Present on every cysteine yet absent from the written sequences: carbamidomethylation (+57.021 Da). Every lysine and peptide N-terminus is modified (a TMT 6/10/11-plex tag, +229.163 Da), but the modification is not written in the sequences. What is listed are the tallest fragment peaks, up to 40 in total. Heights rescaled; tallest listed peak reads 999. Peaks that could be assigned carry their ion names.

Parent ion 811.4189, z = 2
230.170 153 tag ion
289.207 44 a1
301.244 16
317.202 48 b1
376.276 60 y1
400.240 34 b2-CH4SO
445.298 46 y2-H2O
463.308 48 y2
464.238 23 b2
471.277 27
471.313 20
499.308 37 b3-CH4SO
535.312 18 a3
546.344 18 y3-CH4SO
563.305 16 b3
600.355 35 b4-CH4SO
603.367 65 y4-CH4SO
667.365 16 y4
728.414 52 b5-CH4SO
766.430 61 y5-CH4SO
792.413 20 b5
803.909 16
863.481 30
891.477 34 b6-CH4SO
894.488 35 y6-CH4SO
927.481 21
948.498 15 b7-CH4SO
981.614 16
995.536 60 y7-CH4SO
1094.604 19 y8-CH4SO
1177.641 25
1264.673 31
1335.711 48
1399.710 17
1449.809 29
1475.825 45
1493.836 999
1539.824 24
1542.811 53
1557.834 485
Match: SM[+15.9949]VTQYGM[+15.9949]SK [0.90]
Mods: oxidation on M2 and oxidation on M8
Chemical formula: C63[13C]8H118N14[15N]2O22S2
Calculated monoisotopic mass: 1620.8257 Da
Precursor error: -1.5 ppm
Matched intensity: 33%
Bond coverage: 7 of 9
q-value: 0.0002
Measured neutral mass: 1620.823 Da

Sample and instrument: Origin (species): Staphylococcus aureus. Experimental condition: tmt mix: ticagrelor doses and temperatures (2D thermal proteome profiling). The protease used was trypsin. The mass spectrometer was Q Exactive.